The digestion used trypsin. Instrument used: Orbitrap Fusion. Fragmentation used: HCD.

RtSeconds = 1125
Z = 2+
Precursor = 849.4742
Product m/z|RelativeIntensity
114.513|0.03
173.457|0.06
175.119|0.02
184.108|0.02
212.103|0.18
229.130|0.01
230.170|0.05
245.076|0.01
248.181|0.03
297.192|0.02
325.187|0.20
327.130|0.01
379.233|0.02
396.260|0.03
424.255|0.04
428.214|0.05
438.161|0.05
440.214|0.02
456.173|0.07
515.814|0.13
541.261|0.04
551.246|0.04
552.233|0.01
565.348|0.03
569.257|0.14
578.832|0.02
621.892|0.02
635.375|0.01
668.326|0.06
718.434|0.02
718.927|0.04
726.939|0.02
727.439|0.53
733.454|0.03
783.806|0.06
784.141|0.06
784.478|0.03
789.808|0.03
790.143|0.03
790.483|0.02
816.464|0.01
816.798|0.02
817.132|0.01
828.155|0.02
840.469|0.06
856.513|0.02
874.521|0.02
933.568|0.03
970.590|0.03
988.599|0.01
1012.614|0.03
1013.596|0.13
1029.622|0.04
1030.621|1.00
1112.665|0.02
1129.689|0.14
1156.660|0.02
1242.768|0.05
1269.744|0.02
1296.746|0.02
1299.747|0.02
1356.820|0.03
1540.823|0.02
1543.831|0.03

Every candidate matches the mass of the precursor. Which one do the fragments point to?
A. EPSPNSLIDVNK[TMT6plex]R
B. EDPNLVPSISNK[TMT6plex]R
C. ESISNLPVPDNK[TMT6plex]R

Candidate B: EDPNLVPSISNK[TMT6plex]R. Match counts for b and y ions: 1 for A, 15 for B and 1 for C.

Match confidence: 99%
Peak assignments: 175.119 is y1, 733.454 is y4, 933.568 is y6, 1030.621 is y7, 515.814 is y7++, 1129.689 is y8, 565.348 is y8++, 1242.768 is y9, 621.892 is y9++, 1356.820 is y10, 727.439 is y11++, 245.076 is b2, 456.173 is b4, 569.257 is b5, 668.326 is b6, 1012.614 is y7-H2O, 1013.596 is y7-NH3, 1112.665 is y8-NH3, 718.434 is y11-H2O++, 718.927 is y11-NH3++, 438.161 is b4-H2O, 551.246 is b5-H2O, 552.233 is b5-NH3, 541.261 is a5, 840.469 is prec-H2O++, 184.108 is internal-PN-CO, 212.103 is internal-PN, 325.187 is internal-PNL, 327.130 is internal-DPN, 424.255 is internal-PNLV, 440.214 is internal-DPNL, 856.513 is internal-PSISNK[TMT6plex], 230.170 is tag ion